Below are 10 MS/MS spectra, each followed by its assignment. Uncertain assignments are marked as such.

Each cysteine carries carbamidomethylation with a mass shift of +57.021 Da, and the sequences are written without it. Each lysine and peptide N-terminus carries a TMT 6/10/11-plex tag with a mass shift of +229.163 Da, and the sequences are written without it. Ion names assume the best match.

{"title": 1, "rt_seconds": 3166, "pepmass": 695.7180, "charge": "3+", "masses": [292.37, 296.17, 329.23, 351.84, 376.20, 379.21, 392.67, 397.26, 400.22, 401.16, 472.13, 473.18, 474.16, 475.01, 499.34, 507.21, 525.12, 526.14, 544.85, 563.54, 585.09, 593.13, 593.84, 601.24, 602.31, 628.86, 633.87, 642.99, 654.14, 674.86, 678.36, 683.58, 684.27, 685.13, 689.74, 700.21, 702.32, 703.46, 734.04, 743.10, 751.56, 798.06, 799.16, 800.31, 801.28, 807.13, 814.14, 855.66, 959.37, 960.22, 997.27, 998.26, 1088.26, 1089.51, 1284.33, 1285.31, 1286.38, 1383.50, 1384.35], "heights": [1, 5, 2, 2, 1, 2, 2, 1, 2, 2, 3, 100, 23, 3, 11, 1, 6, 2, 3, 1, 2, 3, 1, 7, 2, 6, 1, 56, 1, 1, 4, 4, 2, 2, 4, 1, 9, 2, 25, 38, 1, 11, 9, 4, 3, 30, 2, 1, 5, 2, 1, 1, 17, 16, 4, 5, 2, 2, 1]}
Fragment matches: no assignments
Suggested sequence: no reliable match

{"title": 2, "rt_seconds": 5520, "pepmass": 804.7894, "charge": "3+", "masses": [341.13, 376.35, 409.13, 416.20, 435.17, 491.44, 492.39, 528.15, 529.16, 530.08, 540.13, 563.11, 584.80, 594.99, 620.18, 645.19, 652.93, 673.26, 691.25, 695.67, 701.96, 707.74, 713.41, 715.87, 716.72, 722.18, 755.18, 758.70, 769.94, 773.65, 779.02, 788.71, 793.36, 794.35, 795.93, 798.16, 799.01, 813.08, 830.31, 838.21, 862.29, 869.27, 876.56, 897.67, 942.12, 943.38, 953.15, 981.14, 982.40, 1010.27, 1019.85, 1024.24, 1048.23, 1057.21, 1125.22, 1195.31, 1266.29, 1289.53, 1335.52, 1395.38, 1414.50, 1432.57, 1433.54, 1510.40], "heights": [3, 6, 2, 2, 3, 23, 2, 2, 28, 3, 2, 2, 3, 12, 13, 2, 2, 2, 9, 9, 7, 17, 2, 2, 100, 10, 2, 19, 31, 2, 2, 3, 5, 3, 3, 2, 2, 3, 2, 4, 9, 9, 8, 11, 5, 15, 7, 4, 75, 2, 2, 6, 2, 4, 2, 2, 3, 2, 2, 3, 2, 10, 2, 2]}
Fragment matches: no assignments
Suggested sequence: no confident match

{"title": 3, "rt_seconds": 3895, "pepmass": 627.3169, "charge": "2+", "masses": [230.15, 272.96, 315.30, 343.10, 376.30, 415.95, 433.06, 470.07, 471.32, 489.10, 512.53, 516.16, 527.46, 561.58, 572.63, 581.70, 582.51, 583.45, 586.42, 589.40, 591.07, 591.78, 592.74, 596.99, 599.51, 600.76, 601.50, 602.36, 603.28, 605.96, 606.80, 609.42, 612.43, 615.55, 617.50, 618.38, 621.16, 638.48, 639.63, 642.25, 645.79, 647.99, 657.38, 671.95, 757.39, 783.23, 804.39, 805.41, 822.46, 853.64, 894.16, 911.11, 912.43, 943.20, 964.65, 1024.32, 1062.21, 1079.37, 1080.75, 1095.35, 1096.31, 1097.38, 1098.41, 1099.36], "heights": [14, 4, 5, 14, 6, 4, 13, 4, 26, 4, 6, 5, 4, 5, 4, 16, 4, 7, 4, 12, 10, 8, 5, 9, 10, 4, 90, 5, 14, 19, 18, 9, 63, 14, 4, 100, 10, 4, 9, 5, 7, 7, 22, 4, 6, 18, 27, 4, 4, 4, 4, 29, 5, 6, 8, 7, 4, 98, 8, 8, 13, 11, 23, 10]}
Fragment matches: 618.38 -> prec-H2O++, 1079.37 -> b6, 911.11 -> y6, 804.39 -> b4, 471.32 -> b2, 657.38 -> b3, 783.23 -> y5, 343.10 -> b1, 433.06 -> y3-NH3, 596.99 -> y4, 315.30 -> a1, 805.41 -> b4 13C, 272.96 -> y2-NH3
Suggested sequence: LQWFCDR - 85%
Calculated mass: 1252.6226 Da

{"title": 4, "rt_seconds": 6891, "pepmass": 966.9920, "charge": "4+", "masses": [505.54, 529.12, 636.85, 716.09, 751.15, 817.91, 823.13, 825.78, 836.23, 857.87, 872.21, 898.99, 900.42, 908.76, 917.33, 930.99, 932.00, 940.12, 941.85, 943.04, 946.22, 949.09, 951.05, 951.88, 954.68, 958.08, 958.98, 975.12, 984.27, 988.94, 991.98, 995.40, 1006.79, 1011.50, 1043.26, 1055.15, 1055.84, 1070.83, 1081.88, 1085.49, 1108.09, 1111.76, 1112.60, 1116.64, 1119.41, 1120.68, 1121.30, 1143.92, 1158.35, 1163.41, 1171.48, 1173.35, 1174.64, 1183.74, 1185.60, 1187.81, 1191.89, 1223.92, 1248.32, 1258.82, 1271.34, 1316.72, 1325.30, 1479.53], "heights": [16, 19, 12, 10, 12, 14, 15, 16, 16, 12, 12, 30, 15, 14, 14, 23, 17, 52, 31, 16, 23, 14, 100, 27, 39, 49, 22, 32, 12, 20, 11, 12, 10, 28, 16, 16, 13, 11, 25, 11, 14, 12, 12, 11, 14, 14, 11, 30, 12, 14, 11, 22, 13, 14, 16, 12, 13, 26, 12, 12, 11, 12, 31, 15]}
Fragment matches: no assignments
Suggested sequence: no reliable match

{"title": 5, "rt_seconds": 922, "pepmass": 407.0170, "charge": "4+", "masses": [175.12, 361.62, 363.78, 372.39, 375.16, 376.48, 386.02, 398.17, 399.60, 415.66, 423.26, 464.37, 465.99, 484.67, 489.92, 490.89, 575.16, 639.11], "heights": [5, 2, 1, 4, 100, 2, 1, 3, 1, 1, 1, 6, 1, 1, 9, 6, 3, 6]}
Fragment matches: 464.37 -> y4++, 398.17 -> b5++
Suggested sequence: RSPQPPKK - 85%
Calculated mass: 1624.0393 Da

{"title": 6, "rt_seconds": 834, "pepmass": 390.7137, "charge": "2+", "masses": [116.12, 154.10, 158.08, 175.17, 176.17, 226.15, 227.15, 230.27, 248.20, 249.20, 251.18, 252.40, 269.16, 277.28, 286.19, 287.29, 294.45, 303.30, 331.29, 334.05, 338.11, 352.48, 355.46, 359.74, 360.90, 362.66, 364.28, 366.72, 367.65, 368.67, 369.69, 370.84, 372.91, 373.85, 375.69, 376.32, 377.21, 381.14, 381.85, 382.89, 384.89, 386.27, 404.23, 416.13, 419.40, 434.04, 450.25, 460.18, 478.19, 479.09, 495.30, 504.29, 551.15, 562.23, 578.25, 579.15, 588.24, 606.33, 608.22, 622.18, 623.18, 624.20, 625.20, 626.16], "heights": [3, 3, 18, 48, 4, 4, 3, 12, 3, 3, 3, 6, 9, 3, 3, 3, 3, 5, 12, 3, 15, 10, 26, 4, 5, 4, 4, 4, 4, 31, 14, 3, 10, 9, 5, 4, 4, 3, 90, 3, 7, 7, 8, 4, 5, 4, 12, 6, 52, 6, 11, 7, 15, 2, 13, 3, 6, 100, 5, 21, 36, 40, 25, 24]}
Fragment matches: no assignments
Suggested sequence: no reliable match

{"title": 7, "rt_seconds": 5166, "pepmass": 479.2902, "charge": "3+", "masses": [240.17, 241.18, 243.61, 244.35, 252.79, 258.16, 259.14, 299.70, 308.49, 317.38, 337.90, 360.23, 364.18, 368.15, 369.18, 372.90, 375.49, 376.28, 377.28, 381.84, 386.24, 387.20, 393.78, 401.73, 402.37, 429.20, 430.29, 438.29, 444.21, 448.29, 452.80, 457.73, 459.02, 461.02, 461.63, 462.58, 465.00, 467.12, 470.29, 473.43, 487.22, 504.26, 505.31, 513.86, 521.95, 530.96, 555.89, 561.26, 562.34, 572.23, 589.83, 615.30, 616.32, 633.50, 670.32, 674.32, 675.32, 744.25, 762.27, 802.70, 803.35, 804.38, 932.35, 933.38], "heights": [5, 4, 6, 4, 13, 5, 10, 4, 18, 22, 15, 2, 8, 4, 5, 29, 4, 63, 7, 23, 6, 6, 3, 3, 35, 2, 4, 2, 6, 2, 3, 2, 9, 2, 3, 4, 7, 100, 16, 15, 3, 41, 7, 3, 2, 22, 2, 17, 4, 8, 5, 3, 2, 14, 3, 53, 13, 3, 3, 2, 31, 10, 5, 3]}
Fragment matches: no assignments
Suggested sequence: none found

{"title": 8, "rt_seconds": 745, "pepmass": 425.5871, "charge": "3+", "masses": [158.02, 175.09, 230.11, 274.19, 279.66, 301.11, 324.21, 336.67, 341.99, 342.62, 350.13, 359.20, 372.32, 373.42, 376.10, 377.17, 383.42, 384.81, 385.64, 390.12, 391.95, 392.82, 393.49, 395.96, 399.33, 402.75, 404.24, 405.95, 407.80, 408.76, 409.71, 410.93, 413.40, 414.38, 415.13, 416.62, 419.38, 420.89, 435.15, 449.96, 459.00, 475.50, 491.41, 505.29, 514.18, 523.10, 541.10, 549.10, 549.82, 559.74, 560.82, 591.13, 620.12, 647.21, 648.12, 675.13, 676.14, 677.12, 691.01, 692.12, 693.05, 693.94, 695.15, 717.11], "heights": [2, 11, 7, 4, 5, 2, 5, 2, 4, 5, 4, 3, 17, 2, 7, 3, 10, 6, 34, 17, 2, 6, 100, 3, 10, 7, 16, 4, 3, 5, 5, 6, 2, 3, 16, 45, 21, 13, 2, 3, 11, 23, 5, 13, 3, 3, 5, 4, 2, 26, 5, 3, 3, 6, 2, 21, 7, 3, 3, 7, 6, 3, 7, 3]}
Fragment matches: no assignments
Suggested sequence: no peptide assigned

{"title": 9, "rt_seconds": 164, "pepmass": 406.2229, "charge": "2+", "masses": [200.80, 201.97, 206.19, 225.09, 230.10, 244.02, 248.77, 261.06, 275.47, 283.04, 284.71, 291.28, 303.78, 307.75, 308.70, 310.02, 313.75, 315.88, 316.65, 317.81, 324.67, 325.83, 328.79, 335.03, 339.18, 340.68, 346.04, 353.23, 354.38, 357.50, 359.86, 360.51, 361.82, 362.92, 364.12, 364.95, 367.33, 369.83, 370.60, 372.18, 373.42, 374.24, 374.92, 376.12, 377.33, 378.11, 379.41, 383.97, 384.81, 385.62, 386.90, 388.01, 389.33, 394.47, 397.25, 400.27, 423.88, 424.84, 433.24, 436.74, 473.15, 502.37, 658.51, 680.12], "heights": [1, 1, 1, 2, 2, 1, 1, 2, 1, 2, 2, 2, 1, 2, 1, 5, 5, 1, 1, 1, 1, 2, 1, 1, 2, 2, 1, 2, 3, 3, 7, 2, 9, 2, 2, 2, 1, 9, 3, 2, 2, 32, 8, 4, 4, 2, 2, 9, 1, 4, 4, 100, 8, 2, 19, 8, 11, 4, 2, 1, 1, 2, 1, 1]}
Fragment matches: no assignments
Suggested sequence: unidentified

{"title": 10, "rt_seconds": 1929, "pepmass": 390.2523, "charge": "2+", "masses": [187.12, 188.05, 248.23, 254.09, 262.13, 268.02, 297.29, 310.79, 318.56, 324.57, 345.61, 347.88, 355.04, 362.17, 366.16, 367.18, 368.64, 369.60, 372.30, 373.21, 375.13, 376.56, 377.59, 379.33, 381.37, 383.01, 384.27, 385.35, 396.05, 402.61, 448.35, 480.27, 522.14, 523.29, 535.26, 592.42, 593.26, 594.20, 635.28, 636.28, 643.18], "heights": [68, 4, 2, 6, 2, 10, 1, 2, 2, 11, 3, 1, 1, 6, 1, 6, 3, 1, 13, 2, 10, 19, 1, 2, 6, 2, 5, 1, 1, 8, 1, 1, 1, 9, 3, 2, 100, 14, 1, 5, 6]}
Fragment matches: no assignments
Suggested sequence: not identified

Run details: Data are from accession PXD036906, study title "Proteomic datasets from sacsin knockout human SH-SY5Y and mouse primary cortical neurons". The specimen is from Mus musculus. Proteins were subjected to digestion with trypsin. Frag. method: CID. Low-resolution MS/MS; allow 0.5 m/z on fragment masses.